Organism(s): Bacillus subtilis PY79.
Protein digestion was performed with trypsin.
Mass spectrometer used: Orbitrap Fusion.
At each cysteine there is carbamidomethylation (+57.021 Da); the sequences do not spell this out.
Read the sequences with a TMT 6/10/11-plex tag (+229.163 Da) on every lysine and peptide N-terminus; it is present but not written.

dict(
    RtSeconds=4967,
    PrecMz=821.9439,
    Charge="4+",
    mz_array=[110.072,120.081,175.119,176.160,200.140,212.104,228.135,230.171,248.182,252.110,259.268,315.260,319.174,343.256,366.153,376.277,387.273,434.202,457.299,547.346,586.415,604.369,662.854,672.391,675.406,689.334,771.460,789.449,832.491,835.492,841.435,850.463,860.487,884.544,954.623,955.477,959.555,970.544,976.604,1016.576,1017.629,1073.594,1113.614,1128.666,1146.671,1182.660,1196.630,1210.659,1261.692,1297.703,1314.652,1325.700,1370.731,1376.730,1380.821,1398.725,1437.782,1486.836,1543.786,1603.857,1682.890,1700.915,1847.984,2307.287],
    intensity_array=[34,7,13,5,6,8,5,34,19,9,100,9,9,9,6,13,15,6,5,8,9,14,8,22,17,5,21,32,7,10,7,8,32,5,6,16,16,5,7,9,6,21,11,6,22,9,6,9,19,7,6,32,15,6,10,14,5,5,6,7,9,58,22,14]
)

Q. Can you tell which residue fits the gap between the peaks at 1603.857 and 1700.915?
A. The interval measures 97.058 and matches proline (P), residue mass 97.053.

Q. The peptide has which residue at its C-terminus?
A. Arginine, R.

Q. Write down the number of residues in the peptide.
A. It contains 27 residues.

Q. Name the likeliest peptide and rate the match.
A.
#1 IGFGANAVGGHNLFPNLN[Deamidated]DETGKDLVR, 0.95

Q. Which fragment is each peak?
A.
| m/z | ion |
|---|---|
| 1700.915 | y13 |
| 230.171 | intact tag |
| 110.072 | imm H |
| 789.449 | b6 |
| 860.487 | b7 |
| 1146.671 | y8 |
| 1847.984 | y14 |
| 1073.594 | b10 |
| 1261.692 | y9 |
| 675.406 | b5 |
| 959.555 | b8 |
| 387.273 | y3 |
| 604.369 | b4 |
| 175.119 | y1 |
| 315.260 | a1 |
| 1210.659 | b11 |
| 1016.576 | b9 |
| 1182.660 | a11 |
| 252.110 | internal HN |
| 343.256 | b1 |
| 1682.890 | y13-18 |
| 662.854 | b12(2+) |
| 212.104 | internal PN |
| 547.346 | b3 |
| 832.491 | a7 |
| 1603.857 | y12 |
| 120.081 | imm F |
| 1128.666 | y8-18 |
| 366.153 | internal GGHN |
| 1376.730 | y10 |
| 1017.629 | y7 |
| 200.140 | internal NL-28 |
| 1437.782 | b13 |
| 228.135 | internal NL |

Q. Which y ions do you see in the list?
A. y1, y3, y7, y8, y9, y10, y12, y13 and y14.